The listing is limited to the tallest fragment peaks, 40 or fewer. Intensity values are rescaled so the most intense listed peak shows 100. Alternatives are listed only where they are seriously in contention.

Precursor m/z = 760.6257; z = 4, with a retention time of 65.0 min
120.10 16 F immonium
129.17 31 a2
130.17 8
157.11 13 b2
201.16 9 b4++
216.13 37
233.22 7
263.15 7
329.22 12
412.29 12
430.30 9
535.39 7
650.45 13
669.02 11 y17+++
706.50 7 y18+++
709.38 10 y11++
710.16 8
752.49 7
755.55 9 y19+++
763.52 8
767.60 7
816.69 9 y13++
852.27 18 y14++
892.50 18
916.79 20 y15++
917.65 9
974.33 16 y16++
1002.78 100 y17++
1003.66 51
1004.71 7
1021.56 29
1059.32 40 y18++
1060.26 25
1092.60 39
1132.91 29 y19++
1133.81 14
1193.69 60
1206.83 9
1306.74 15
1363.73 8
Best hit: GVEDLDFFIGDEAVDRPNYSTKWPIR - fairly high
Modified residues: none
Monoisotopic mass: 3038.4774 Da
Precursor mass error: -1.2 ppm
Cleavages seen: 10 of 25
Order taken from the database: G1-V2, E3-D4, L5-F7, V14-D15, R16-R26

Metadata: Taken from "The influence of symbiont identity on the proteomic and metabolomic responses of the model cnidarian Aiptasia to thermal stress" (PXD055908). Sample: Exaiptasia diaphana. Experimental condition: material: host tissue fraction (symbionts removed). Digestion enzyme: trypsin. Instrument: Orbitrap Fusion Lumos, HCD. The fragment scans are low resolution (about ±0.5 m/z).